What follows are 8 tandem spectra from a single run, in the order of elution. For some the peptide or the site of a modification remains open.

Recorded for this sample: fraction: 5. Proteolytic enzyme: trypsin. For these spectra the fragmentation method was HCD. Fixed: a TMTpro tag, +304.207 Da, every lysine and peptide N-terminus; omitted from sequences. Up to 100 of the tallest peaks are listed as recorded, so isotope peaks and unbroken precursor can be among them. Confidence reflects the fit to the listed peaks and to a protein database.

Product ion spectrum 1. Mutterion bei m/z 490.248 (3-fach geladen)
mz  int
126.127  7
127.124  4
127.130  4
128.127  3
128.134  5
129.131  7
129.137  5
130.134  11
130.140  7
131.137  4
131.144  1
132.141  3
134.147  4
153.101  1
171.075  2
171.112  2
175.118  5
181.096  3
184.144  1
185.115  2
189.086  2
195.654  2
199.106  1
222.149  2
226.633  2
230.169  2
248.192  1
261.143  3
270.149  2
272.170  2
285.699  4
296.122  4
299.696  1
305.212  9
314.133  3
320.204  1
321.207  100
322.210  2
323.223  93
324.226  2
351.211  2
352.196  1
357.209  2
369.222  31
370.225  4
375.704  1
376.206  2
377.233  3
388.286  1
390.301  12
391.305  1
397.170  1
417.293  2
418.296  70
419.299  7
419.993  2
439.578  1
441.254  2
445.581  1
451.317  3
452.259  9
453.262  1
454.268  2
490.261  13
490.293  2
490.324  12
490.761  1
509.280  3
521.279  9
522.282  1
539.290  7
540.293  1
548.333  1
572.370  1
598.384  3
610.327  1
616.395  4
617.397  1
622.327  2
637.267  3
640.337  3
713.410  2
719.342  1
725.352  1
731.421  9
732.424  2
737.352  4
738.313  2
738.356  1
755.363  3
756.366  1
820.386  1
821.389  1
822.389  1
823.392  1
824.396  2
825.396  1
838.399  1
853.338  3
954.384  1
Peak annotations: 418.296 (b1); 369.222 (y3); 390.301 (a1); 130.134 (reporter); 305.212 (tag ion); 452.259 (y4-H3PO4); 731.421 (b4); 419.299 (b1 isotope); 126.127 (reporter); 130.140 (reporter); 539.290 (y5-H3PO4); 129.131 (reporter); 175.118 (y1); 128.134 (reporter); 129.137 (reporter); 296.122 (int(PTD-H2O)); 127.130 (reporter); 370.225 (y3 isotope); 131.137 (reporter); 127.124 (reporter); 616.395 (b3); 134.147 (reporter); 637.267 (y5); 132.141 (reporter); 755.363 (y7-H3PO4); 640.337 (y6-H3PO4); 128.127 (reporter); 314.133 (int(PTD)); 598.384 (b3-H2O); 853.338 (y7); 272.170 (y2); 226.633 (y4-H3PO4 2+); 738.313 (y6); 270.149 (y5-H3PO4 2+); 185.115 (y3 2+); 732.424 (b4 isotope); 351.211 (y3-H2O); 713.410 (b4-H2O); 453.262 (y4-H3PO4 isotope); 131.144 (reporter); 391.305 (a1 isotope); 352.196 (y3-NH3); 540.293 (y5-H3PO4 isotope); 756.366 (y7-H3PO4 isotope); 617.397 (b3 isotope); 954.384 (y8)
Candidate: IPTDTST(+79.97)PPR, 0.95
Intensity explained: 47%; Neutral mass: 1467.722 Da

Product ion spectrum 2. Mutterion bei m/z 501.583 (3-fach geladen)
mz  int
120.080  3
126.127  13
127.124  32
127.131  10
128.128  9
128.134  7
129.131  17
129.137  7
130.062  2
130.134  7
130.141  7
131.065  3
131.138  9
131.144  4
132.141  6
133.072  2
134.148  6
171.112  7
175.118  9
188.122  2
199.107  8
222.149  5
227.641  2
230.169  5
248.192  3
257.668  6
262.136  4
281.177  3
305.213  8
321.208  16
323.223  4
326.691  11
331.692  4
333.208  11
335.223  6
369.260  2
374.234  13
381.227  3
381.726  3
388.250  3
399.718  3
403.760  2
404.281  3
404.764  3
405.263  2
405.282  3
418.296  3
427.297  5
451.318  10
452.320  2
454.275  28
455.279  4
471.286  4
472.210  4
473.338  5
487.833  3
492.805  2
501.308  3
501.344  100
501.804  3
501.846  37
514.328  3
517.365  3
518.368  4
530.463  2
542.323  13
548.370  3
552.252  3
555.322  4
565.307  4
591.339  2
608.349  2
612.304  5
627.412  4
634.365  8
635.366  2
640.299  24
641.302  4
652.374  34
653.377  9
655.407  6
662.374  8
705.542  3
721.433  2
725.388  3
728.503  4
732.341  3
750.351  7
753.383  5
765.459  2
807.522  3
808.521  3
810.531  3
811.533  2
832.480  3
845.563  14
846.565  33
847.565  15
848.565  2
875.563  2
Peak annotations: 652.374 (y6-H3PO4); 127.124 (reporter); 454.275 (y4-H3PO4); 640.299 (b3); 129.131 (reporter); 126.127 (reporter); 542.323 (b3-H3PO4); 326.691 (y6-H3PO4 2+); 127.131 (reporter); 128.128 (reporter); 131.138 (reporter); 175.118 (y1); 653.377 (y6-H3PO4 isotope); 305.213 (tag ion); 130.134 (reporter); 128.134 (reporter); 750.351 (y6); 130.141 (reporter); 129.137 (reporter); 134.148 (reporter); 655.407 (b4-H3PO4); 132.141 (reporter); 612.304 (a3); 753.383 (b4); 472.210 (b1); 555.322 (y5-H3PO4); 471.286 (b2-H3PO4); 455.279 (y4-H3PO4 isotope); 131.144 (reporter); 641.302 (b3 isotope); 732.341 (y6-H2O); 725.388 (a4); 552.252 (y4); 227.641 (y4-H3PO4 2+); 765.459 (y7-H3PO4)
Candidate: S(+79.97)PALPTPLS(+79.97)R, 0.99
Intensity explained: 43%; Neutral mass: 1501.727 Da

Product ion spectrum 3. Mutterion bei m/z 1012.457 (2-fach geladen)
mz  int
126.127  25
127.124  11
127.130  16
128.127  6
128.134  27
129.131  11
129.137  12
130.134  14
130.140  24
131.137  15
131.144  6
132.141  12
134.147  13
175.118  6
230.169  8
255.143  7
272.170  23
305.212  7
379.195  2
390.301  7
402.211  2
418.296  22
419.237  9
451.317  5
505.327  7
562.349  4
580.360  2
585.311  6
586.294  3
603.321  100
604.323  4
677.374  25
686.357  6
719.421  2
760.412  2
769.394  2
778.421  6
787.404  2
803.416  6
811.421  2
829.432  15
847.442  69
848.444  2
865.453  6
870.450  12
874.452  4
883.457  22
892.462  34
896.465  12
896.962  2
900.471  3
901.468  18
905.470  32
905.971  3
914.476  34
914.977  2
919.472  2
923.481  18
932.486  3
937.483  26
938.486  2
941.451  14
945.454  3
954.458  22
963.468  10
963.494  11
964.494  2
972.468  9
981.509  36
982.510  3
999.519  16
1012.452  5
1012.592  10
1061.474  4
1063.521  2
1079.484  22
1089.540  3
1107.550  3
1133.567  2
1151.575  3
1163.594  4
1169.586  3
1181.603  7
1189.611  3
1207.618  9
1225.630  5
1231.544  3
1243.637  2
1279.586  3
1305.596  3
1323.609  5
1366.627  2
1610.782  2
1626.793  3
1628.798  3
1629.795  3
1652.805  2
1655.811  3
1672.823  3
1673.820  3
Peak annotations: 603.321 (y5); 847.442 (b6-H3PO4); 981.509 (y9-H3PO4); 128.134 (reporter); 677.374 (b4); 126.127 (reporter); 130.140 (reporter); 272.170 (y2); 418.296 (b1); 1079.484 (y9); 127.130 (reporter); 131.137 (reporter); 130.134 (reporter); 134.147 (reporter); 129.137 (reporter); 132.141 (reporter); 129.131 (reporter); 127.124 (reporter); 963.468 (parent-H3PO4 2+); 419.237 (y3); 305.212 (tag ion); 390.301 (a1); 505.327 (b2); 255.143 (y2-NH3); 686.357 (y6-H3PO4); 585.311 (y5-H2O); 128.127 (reporter); 175.118 (y1); 131.144 (reporter); 778.421 (b5); 1012.452 (parent 2+); 1323.609 (b10-H3PO4); 562.349 (b3); 604.323 (y5 isotope); 1061.474 (y9-H2O); 586.294 (y5-NH3); 982.510 (y9-H3PO4 isotope); 760.412 (b5-H2O); 787.404 (y7-H3PO4); 402.211 (y3-NH3); 848.444 (b6-H3PO4 isotope)
Candidate: LSGDTS(+79.97)PPTT(+79.97)PSFPR, 0.98
Intensity explained: 57%; Neutral mass: 2022.899 Da

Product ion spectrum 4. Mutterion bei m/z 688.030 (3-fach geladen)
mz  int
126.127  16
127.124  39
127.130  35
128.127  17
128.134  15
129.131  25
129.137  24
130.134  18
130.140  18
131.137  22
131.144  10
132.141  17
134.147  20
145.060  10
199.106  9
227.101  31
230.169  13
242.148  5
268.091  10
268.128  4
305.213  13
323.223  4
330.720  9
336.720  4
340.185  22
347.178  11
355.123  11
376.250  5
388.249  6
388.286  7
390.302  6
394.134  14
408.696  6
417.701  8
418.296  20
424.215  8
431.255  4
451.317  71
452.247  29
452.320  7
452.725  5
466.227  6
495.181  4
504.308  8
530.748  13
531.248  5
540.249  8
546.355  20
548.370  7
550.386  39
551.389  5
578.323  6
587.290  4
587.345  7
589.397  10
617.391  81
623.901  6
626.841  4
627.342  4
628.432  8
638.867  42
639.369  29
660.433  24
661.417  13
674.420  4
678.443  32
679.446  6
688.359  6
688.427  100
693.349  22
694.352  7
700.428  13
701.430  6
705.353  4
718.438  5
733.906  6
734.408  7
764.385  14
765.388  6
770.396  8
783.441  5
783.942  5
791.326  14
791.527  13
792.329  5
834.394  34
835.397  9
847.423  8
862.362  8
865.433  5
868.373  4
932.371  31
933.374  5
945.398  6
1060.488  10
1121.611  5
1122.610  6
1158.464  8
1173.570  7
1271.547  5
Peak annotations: 451.317 (y1); 550.386 (y2); 127.124 (reporter); 127.130 (reporter); 834.394 (b5-H3PO4); 678.443 (y3); 932.371 (b5); 452.247 (b1); 129.131 (reporter); 660.433 (y3-H2O); 129.137 (reporter); 131.137 (reporter); 340.185 (int(PEL)); 134.147 (reporter); 130.134 (reporter); 130.140 (reporter); 132.141 (reporter); 128.127 (reporter); 126.127 (reporter); 128.134 (reporter); 661.417 (y3-NH3); 305.213 (tag ion); 791.527 (y4); 131.144 (reporter); 1060.488 (b7-H3PO4); 835.397 (b5-H3PO4 isotope); 1158.464 (b7); 1173.570 (b8-H3PO4); 452.320 (y1 isotope); 679.446 (y3 isotope); 933.374 (b5 isotope); 1271.547 (b8); 551.389 (y2 isotope); 705.353 (b4-H3PO4); 868.373 (b5-CH4SO)
Candidate: M(+15.99)PS(+79.97)SEPELIQVK, 0.55; M(+15.99)PSS(+79.97)EPELIQVK, 0.40
The doubt is over which residue is modified.
Neutral mass: 2061.068 Da

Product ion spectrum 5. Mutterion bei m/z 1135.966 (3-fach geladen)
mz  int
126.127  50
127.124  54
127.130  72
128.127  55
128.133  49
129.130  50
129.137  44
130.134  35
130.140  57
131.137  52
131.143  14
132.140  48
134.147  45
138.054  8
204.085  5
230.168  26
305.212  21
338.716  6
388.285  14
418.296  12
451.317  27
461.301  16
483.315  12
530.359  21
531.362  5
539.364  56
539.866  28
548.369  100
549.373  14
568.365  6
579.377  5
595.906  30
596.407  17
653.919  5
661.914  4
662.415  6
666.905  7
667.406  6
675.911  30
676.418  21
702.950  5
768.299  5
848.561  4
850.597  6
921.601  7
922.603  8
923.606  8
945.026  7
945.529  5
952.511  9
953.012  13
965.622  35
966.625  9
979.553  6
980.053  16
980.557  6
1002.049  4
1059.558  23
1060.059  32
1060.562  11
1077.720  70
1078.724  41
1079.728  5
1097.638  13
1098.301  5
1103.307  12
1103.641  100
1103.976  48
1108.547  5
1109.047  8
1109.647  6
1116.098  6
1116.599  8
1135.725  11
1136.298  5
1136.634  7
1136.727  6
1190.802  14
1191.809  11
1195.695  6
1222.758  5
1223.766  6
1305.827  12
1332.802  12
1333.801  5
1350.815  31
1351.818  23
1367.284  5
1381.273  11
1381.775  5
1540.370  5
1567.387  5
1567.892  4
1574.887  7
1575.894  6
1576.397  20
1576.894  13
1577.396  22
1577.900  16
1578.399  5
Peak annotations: 548.369 (y2); 127.130 (reporter); 1077.720 (y4); 130.140 (reporter); 539.364 (y4 2+); 128.127 (reporter); 127.124 (reporter); 131.137 (reporter); 129.130 (reporter); 126.127 (reporter); 128.133 (reporter); 132.140 (reporter); 134.147 (reporter); 129.137 (reporter); 1078.724 (y4 isotope); 130.134 (reporter); 965.622 (b3); 1060.059 (b14-H3PO4 2+ isotope); 595.906 (y5 2+); 539.866 (y4 2+ isotope); 451.317 (y1); 1059.558 (b14-H3PO4 2+); 305.212 (tag ion); 530.359 (y2-H2O); 596.407 (y5 2+ isotope); 549.373 (y2 isotope); 1190.802 (y5); 131.143 (reporter); 953.012 (b12-H3PO4 2+ isotope); 483.315 (b3 2+); 1332.802 (b7-H3PO4); 1103.307 (parent-H3PO4 3+); 1305.827 (y6); 418.296 (b1); 1060.562 (b14-H3PO4 2+ 2nd isotope); 1191.809 (y5 isotope); 966.625 (b3 isotope); 952.511 (b12-H3PO4 2+); 1116.599 (b15-H3PO4 2+ isotope); 1109.047 (b14 2+ isotope); 666.905 (b7-H3PO4 2+); 850.597 (b2); 979.553 (y12-H2O 2+); 667.406 (b7-H3PO4 2+ isotope); 1116.098 (b15-H3PO4 2+); 568.365 (b5 2+); 1079.728 (y4 2nd isotope); 1333.801 (b7-H3PO4 isotope); 1108.547 (b14 2+); 702.950 (y7 2+); 531.362 (y2-H2O isotope); 1002.049 (b13-H3PO4 2+)
Candidate: LKN(+0.98)GLS(+79.97)QPSEEEVDIPKPK, 0.80
Neutral mass: 3404.876 Da

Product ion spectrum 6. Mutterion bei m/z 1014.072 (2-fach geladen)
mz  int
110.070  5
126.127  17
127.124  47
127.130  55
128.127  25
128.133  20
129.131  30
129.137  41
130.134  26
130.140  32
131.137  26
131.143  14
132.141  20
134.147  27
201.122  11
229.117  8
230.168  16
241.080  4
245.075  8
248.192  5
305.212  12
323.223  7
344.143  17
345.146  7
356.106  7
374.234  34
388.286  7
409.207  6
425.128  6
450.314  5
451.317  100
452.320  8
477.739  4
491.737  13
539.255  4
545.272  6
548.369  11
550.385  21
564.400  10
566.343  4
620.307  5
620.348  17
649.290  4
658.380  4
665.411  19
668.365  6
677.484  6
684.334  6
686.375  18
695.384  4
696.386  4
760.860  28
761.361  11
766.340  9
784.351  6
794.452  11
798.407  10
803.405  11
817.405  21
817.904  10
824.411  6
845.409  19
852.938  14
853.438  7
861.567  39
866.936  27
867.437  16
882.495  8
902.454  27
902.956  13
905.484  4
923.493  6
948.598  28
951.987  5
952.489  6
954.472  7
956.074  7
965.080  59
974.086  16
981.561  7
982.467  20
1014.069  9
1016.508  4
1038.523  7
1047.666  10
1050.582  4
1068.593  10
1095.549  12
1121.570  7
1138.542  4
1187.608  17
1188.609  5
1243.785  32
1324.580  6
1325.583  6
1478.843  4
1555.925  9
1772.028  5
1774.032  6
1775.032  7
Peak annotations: 451.317 (y1); 965.080 (parent-H3PO4 2+); 127.130 (reporter); 127.124 (reporter); 129.137 (reporter); 861.567 (y5); 130.140 (reporter); 1243.785 (y9); 129.131 (reporter); 948.598 (y6); 134.147 (reporter); 130.134 (reporter); 131.137 (reporter); 128.127 (reporter); 128.133 (reporter); 132.141 (reporter); 686.375 (b4-H3PO4); 126.127 (reporter); 131.143 (reporter); 305.212 (tag ion); 564.400 (y2); 1068.593 (b8-H3PO4); 1047.666 (y7); 1014.069 (parent 2+); 1555.925 (y12); 766.340 (b4-H2O); 452.320 (y1 isotope); 882.495 (b6-H3PO4); 981.561 (b7-H3PO4); 677.484 (y3); 784.351 (b4); 1478.843 (b12-H3PO4)
Candidate: S(+79.97)PSQPVVSPSLIK, 0.98
Intensity explained: 53%; Neutral mass: 2026.129 Da

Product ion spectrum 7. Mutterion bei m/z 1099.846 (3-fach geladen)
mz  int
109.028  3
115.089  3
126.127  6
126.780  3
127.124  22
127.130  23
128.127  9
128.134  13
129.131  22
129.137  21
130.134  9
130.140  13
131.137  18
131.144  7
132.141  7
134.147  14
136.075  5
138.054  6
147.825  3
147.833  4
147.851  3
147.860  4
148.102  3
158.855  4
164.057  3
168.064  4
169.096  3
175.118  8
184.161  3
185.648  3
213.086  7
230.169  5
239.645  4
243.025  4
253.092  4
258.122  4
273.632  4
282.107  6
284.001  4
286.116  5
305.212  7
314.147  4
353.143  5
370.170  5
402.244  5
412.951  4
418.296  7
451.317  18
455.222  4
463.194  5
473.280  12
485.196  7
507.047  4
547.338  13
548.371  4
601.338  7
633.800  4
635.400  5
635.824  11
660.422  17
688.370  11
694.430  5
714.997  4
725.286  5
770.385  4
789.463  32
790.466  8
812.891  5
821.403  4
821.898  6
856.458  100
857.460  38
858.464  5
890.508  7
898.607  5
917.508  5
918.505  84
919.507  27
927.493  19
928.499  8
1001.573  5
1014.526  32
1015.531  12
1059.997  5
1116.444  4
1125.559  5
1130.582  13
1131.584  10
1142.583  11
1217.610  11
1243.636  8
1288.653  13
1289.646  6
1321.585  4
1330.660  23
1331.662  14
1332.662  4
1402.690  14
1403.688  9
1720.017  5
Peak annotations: 856.458 (y8); 918.505 (b5); 857.460 (y8 isotope); 789.463 (b4); 1014.526 (y10); 919.507 (b5 isotope); 1330.660 (y13); 127.130 (reporter); 127.124 (reporter); 129.131 (reporter); 129.137 (reporter); 927.493 (y9); 131.137 (reporter); 660.422 (b3); 134.147 (reporter); 1331.662 (y13 isotope); 1402.690 (b10); 1288.653 (b9); 1130.582 (b7); 128.134 (reporter); 547.338 (b2); 130.140 (reporter); 1015.531 (y10 isotope); 473.280 (y4); 1142.583 (y11); 688.370 (y6); 1217.610 (b8); 1131.584 (b7 isotope); 128.127 (reporter); 130.134 (reporter); 1403.688 (b10 isotope); 790.466 (b4 isotope); 928.499 (y9 isotope); 175.118 (y1); 1243.636 (y12); 890.508 (a5); 132.141 (reporter); 131.144 (reporter); 601.338 (y5); 485.196 (int(PDSAN)); 418.296 (b1); 305.212 (tag ion); 213.086 (int(PD)); 126.127 (reporter); 1289.646 (b9 isotope); 402.244 (y3); 136.075 (imm Y); 1125.559 (y11-NH3); 858.464 (y8 2nd isotope); 1332.662 (y13 2nd isotope); 455.222 (int(PASQA)); 169.096 (int(AP))
Candidate: LELEEPDSANSS(+79.97)FYSTQSAPASQANLR selected as M+1, 0.55; LELEEPDSANS(+79.97)SFYSTQSAPASQANLR selected as M+1, 0.30; LELEEPDSANSSFY(+79.97)STQSAPASQANLR selected as M+1, 0.10
The doubt is over which residue is modified.
Neutral mass: 3296.516 Da (M+1 peak)

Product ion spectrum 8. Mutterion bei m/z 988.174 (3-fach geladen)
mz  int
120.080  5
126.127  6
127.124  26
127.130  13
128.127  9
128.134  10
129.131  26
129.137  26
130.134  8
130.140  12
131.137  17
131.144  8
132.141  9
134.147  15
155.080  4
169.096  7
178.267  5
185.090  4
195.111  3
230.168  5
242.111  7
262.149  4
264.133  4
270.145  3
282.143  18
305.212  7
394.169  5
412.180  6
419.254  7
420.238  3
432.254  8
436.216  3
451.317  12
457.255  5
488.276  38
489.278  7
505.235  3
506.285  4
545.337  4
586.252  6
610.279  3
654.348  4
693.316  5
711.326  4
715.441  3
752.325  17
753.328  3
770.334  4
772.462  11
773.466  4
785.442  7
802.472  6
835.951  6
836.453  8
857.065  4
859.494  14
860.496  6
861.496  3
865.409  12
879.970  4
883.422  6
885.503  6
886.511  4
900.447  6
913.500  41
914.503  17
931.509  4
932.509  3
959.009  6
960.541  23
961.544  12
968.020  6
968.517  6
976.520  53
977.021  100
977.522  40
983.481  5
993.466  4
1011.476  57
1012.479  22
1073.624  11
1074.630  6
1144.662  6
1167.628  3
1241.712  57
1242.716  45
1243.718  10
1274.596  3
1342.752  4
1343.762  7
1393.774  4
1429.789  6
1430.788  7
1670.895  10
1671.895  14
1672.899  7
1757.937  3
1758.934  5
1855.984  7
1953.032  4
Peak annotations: 977.021 (y21 2+ isotope); 1241.712 (y13); 1011.476 (b6); 976.520 (y21 2+); 1242.716 (y13 isotope); 913.500 (b6-H3PO4); 977.522 (y21 2+ 2nd isotope); 488.276 (b2-H3PO4); 129.131 (reporter); 127.124 (reporter); 129.137 (reporter); 960.541 (y10); 1012.479 (b6 isotope); 282.143 (int(PPS)); 131.137 (reporter); 752.325 (b4-H2O); 914.503 (b6-H3PO4 isotope); 134.147 (reporter); 1671.895 (y18 isotope); 859.494 (y9); 127.130 (reporter); 961.544 (y10 isotope); 865.409 (b5-H2O); 130.140 (reporter); 1073.624 (y11); 772.462 (y8); 1243.718 (y13 2nd isotope); 128.134 (reporter); 1670.895 (y18); 128.127 (reporter); 132.141 (reporter); 432.254 (y4); 131.144 (reporter); 130.134 (reporter); 836.453 (y18 2+ isotope); 1430.788 (y15 isotope); 169.096 (int(PA)); 419.254 (b1); 785.442 (b5-H3PO4); 489.278 (b2-H3PO4 isotope); 305.212 (tag ion); 1672.899 (y18 2nd isotope); 242.111 (int(SPG)); 835.951 (y18 2+); 860.496 (y9 isotope); 126.127 (reporter); 1144.662 (y12); 883.422 (b5); 586.252 (b2); 1429.789 (y15); 1074.630 (y11 isotope); 983.481 (a6); 1758.934 (y19 isotope); 770.334 (b4); 773.466 (y8 isotope); 262.149 (y2); 545.337 (y5); 185.090 (int(PS)); 993.466 (b6-H2O); 264.133 (int(PPS-H2O)); 155.080 (int(PG)); 1342.752 (y14); 715.441 (y7); 1274.596 (b9-H2O); 1757.937 (y19); 270.145 (int(TPA)); 195.111 (int(PP)); 861.496 (y9 2nd isotope); 753.328 (b4-H2O isotope); 436.216 (int(PPSPG))
Candidate: NS(+79.97)PSLQPPSPGSSTPALTSGGILGLSR, 0.99
Intensity explained: 87%; Neutral mass: 2961.500 Da